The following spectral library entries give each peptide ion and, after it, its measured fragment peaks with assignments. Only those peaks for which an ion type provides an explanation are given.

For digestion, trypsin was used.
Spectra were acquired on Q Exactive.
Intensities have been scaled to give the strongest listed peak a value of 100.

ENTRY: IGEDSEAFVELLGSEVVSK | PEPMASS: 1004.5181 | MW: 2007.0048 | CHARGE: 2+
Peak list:
pico 171.1113 intens. 51 = b2
pico 187.0697 intens. 39 = internal GE
pico 201.1221 intens. 61 = internal VE-CO
pico 229.1165 intens. 53 = internal VE
pico 234.1429 intens. 63 = y2
pico 300.1526 intens. 39 = b3
pico 302.0965 intens. 24 = internal GED
pico 333.2098 intens. 39 = y3
pico 432.2793 intens. 39 = y4
pico 648.3499 intens. 20 = y6
pico 705.3759 intens. 82 = y7
pico 818.4491 intens. 50 = y8
pico 931.5458 intens. 33 = y9
pico 1060.5887 intens. 100 = y10
pico 1159.6581 intens. 79 = y11
pico 1306.7302 intens. 74 = y12
pico 1377.7572 intens. 51 = y13
END
Reliability: good

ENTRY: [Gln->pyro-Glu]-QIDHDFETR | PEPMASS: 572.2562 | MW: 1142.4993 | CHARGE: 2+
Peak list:
pico 175.1185 intens. 66 = y1
pico 197.1279 intens. 43 = a2
pico 276.1656 intens. 100 = y2
pico 405.2082 intens. 21 = y3
pico 449.2155 intens. 44 = a4
pico 477.2062 intens. 24 = b4
pico 552.2753 intens. 60 = y4
pico 592.2314 intens. 47 = b5
pico 667.3018 intens. 79 = y5
pico 868.3466 intens. 24 = b7
END
Reliability: firm

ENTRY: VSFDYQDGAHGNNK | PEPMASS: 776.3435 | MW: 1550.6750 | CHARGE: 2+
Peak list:
pico 159.1118 intens. 55 = a2
pico 187.1066 intens. 74 = b2
pico 207.1117 intens. 63 = internal SF-CO
pico 235.1063 intens. 34 = internal SF
pico 261.1544 intens. 26 = y2
pico 263.1003 intens. 44 = internal FD
pico 292.1269 intens. 25 = internal YQ
pico 316.1633 intens. 22 = b3-H2O
pico 350.1328 intens. 92 = internal SFD
pico 375.1975 intens. 17 = y3
pico 407.1561 intens. 17 = internal DYQ
pico 432.2179 intens. 89 = y4
pico 449.2020 intens. 46 = b4
pico 552.2476 intens. 34 = y10^2
pico 569.2765 intens. 78 = y5
pico 683.2909 intens. 36 = y12^2
pico 697.3334 intens. 97 = y7
pico 726.8094 intens. 42 = y13^2
pico 794.3417 intens. 9 = y8-H2O
pico 795.3353 intens. 25 = y8-NH3
pico 812.3586 intens. 100 = y8
pico 922.4118 intens. 9 = y9-H2O
pico 923.3976 intens. 64 = y9-NH3
pico 940.4194 intens. 36 = y9
pico 1086.4497 intens. 10 = y10-NH3
pico 1103.4762 intens. 75 = y10
pico 1218.5043 intens. 62 = y11
pico 1365.5751 intens. 27 = y12
pico 1452.6151 intens. 11 = y13
END
Reliability: firm

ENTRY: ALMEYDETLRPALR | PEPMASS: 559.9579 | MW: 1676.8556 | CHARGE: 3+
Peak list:
pico 157.1323 intens. 91 = a2
pico 175.1176 intens. 40 = y1
pico 185.1270 intens. 38 = b2
pico 233.0935 intens. 19 = internal ME-CO
pico 261.0883 intens. 24 = internal ME
pico 456.2893 intens. 28 = y4
pico 478.2840 intens. 29 = y8^2
pico 535.7971 intens. 10 = y9^2
pico 617.3281 intens. 48 = y10^2
pico 672.8436 intens. 9 = y11-H2O^2
pico 681.8484 intens. 64 = y11^2
pico 708.4473 intens. 7 = y6-NH3
pico 747.3686 intens. 100 = y12^2
pico 1053.5603 intens. 9 = y9-NH3
END
Reliability: firm

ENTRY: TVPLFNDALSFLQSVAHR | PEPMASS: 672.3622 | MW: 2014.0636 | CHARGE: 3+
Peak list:
pico 173.1272 intens. 100 = a2
pico 175.1177 intens. 26 = y1
pico 183.1478 intens. 41 = internal PL-CO
pico 201.1219 intens. 21 = b2
pico 211.1426 intens. 36 = internal PL
pico 242.1482 intens. 19 = internal LQ
pico 312.1750 intens. 15 = y2
pico 383.2114 intens. 29 = y3
pico 482.2821 intens. 16 = y4
pico 569.3123 intens. 56 = y5
pico 587.2794 intens. 20 = internal PLFND
pico 658.3154 intens. 15 = internal PLFNDA
pico 697.3687 intens. 55 = y6
pico 810.4569 intens. 24 = y7
pico 840.4179 intens. 15 = b8-H2O
pico 957.5242 intens. 19 = y8
pico 1044.5499 intens. 39 = y9
pico 1157.6298 intens. 17 = y10
pico 1228.6641 intens. 13 = y11
END
Reliability: firm